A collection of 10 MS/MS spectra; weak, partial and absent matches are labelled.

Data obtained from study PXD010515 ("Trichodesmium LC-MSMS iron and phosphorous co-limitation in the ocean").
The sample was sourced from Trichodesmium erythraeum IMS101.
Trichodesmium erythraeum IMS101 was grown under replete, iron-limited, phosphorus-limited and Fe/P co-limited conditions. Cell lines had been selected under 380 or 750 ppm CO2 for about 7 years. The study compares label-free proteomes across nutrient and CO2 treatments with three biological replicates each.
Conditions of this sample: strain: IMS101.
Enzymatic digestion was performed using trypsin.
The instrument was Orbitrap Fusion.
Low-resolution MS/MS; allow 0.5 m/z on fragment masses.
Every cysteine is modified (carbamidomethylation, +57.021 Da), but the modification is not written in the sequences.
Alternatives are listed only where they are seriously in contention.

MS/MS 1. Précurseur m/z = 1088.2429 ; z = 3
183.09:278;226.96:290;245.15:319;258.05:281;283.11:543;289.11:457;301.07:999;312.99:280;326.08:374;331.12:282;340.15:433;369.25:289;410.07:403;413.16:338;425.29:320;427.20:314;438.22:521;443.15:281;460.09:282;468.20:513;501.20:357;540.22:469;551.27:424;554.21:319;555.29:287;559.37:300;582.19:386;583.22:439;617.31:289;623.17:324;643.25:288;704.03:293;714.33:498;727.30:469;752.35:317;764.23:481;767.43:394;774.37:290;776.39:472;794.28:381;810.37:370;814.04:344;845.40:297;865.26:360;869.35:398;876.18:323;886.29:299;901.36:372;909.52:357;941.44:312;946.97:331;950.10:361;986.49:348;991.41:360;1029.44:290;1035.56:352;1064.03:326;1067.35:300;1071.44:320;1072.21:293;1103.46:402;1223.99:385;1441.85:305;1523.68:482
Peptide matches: unassigned

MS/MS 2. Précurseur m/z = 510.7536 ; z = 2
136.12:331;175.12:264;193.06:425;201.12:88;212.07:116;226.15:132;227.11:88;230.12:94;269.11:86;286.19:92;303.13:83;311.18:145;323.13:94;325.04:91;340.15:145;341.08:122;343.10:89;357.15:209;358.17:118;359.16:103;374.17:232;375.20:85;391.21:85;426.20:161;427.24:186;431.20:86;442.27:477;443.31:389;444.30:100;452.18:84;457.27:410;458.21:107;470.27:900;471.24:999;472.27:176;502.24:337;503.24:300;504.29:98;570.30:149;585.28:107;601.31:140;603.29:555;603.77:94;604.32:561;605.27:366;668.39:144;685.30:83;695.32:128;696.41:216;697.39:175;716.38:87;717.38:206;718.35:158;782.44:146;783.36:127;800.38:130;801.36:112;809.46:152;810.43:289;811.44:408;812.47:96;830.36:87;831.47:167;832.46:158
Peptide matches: no peptide assigned

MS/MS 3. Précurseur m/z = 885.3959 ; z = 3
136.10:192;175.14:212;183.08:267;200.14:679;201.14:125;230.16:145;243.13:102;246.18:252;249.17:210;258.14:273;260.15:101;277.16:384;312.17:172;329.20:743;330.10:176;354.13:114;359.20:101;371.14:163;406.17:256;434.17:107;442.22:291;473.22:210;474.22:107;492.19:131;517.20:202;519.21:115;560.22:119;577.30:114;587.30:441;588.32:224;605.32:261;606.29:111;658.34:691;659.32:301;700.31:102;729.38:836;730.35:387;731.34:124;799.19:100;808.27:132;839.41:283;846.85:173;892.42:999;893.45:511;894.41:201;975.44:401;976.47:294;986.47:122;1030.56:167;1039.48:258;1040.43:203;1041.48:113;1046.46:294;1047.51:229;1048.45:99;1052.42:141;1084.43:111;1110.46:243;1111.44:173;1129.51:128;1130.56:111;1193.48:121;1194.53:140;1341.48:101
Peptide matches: unknown

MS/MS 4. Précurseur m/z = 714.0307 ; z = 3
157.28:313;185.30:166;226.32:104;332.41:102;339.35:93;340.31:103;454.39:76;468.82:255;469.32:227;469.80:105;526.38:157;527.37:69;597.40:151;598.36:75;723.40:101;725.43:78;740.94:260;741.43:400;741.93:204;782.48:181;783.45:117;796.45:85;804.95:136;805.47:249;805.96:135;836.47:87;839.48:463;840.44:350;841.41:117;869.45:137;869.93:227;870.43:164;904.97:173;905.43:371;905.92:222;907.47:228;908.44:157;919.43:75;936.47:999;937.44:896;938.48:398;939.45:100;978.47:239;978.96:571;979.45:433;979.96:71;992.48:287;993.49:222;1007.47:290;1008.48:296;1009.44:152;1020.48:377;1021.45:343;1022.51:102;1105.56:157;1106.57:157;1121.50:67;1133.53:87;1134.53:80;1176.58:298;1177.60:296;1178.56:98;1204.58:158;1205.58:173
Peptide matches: not identified

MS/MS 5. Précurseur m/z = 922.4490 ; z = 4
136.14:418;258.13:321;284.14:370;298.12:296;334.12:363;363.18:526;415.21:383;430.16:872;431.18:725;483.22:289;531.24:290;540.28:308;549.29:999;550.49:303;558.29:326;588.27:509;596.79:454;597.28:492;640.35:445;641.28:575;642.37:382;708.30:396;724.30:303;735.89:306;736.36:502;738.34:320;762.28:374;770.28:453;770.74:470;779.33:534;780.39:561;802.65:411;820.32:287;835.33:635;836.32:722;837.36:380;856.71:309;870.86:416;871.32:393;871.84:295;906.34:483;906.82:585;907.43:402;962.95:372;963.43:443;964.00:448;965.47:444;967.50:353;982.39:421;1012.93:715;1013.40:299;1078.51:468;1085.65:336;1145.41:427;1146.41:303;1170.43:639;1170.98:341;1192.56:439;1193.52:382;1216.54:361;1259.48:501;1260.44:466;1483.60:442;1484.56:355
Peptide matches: unidentified

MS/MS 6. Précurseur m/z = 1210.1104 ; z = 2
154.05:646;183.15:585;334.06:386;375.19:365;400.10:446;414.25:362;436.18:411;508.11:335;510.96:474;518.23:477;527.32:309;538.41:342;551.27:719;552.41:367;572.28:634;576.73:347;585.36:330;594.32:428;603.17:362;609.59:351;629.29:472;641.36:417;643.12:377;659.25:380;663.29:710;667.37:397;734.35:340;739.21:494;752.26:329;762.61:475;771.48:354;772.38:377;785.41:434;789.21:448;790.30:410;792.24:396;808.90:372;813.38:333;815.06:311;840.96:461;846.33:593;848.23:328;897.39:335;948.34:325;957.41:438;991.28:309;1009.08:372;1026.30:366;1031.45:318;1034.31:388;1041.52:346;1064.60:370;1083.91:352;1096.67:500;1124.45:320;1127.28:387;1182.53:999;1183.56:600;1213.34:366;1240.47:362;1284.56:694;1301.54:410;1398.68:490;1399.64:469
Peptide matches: no reliable match

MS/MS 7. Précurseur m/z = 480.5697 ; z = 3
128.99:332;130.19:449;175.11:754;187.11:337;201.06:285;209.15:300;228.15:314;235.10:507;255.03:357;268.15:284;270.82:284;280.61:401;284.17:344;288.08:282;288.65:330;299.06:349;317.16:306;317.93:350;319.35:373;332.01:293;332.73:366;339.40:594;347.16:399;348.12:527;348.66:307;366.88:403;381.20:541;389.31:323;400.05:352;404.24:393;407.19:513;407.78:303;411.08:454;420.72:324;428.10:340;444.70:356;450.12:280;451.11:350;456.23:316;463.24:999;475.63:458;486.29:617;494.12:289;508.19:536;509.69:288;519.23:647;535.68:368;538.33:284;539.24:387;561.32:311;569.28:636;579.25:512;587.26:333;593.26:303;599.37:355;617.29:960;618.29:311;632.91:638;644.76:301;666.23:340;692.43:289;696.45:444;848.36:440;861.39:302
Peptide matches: unassigned

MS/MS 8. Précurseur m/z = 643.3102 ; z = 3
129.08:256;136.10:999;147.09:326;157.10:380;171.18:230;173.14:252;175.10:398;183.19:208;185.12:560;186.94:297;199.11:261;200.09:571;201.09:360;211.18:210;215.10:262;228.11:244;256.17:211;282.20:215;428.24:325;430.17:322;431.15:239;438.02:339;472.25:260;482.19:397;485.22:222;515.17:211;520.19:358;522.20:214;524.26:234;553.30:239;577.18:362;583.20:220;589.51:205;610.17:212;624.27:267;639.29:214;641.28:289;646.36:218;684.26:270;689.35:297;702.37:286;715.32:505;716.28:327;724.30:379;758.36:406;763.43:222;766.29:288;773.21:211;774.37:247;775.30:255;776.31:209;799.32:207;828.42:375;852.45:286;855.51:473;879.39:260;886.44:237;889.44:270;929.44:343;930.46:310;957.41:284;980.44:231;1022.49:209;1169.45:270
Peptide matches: unknown

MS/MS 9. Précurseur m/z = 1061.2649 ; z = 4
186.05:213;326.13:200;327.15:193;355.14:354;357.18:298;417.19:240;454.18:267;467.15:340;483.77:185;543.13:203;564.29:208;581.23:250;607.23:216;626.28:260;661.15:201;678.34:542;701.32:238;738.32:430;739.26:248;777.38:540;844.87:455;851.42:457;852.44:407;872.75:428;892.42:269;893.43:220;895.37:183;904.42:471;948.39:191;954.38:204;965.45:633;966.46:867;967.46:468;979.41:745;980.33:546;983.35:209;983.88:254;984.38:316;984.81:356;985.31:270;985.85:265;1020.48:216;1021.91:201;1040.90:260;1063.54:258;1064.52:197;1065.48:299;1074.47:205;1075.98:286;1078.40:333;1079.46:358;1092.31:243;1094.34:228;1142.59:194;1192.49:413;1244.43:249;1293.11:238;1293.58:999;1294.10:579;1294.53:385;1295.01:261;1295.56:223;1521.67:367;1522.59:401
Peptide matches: unidentified

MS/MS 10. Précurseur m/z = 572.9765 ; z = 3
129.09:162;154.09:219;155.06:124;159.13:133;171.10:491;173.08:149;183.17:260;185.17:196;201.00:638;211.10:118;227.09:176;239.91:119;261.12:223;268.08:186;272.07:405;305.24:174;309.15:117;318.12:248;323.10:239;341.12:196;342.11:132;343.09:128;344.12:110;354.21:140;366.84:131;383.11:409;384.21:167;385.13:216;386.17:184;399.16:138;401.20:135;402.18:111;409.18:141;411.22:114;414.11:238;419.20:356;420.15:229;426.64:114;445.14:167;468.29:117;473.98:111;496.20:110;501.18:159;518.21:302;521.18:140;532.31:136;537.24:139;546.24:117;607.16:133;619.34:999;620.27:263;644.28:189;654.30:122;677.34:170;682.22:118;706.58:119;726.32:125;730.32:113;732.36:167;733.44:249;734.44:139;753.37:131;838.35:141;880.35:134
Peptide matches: no peptide assigned